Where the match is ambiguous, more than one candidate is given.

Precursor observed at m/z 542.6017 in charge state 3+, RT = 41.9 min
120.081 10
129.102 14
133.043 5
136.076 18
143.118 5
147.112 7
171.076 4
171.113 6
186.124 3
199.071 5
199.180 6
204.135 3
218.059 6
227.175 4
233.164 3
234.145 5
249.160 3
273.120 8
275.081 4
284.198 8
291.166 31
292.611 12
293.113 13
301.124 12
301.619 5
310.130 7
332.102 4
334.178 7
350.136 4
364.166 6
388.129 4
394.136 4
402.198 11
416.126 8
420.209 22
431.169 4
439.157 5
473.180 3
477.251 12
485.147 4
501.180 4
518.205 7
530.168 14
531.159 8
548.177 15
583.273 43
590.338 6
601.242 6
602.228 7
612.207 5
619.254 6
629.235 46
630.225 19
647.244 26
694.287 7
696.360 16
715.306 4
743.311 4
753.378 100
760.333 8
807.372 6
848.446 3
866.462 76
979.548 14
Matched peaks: 147.11 -> y1; 234.15 -> y2; 291.17 -> y3; 420.21 -> y4; 583.27 -> y5; 696.36 -> y6; 753.38 -> y7; 866.46 -> y8; 979.55 -> y9; 548.18 -> b5; 647.24 -> b6; 760.33 -> b7; 129.10 -> y1-18; 402.20 -> y4-18; 848.45 -> y8-18; 199.07 -> b2-18; 416.13 -> b4-18; 530.17 -> b5-18; 629.24 -> b6-18; 630.23 -> b6-17; 619.25 -> a6; 143.12 -> int(IG-28); 171.11 -> int(IG); 199.18 -> int(II-28); 218.06 -> int(GC[Carbamidomethyl]); 227.18 -> int(II); 275.08 -> int(C[Carbamidomethyl]N); 284.20 -> int(IIG); 293.11 -> int(YE); 332.10 -> int(GC[Carbamidomethyl]N); 334.18 -> int(GLY); 350.14 -> int(YEG); 431.17 -> int(GC[Carbamidomethyl]NV); 133.04 -> immonium C(cam); 136.08 -> immonium Y
Call: ESGC[Carbamidomethyl]NVIIGLYEGSK (confidence 99%)
Mods: carbamidomethylation on C4
Theoretical neutral mass: 1624.7767 Da
Protein's organism: Anaerostipes caccae
Residues whose order the peaks leave open: E1-N5

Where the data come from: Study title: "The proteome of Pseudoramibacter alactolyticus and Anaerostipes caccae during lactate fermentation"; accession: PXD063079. Species in the dataset: Anaerostipes caccae and Pseudoramibacter alactolyticus. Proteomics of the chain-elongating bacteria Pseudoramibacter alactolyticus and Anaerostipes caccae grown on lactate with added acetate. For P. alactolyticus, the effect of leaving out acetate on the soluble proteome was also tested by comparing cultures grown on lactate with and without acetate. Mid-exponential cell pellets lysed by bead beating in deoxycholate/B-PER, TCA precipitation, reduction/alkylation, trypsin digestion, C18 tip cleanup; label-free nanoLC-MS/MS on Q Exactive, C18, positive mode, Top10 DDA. Recorded for this sample: material: cells; time: mid-exponential phase. Digestion: trypsin. For these measurements the instrument was Q Exactive and fragmentation was done by HCD.